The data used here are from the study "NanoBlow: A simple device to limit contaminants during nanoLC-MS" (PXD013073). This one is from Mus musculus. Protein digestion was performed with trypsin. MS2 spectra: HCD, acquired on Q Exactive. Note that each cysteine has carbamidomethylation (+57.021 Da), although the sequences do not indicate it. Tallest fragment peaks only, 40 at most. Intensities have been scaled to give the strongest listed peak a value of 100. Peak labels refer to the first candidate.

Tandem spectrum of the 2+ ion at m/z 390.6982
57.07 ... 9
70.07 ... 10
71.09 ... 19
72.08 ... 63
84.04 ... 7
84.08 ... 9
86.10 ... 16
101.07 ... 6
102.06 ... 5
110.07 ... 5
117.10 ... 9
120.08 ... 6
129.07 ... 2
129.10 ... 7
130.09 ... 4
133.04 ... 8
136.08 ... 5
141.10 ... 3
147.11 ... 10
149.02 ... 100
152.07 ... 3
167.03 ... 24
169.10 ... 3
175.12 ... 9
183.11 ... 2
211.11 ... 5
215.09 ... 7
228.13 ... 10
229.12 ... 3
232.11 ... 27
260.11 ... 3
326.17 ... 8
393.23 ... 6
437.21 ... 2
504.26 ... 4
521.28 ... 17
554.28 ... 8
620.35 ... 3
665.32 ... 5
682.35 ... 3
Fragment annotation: 175.12 y1, 393.23 y3, 521.28 y4, 260.11 b3, 504.26 y4-NH3, 232.11 a3, 84.04 imm. Q-NH3, 101.07 imm. Q, 120.08 imm. F
Interpretation: MAGQAFR 90%
Modified residues: none
Calculated monoisotopic mass: 779.3748 Da
Explained intensity: 18%
Cleavages seen: 3 of 6
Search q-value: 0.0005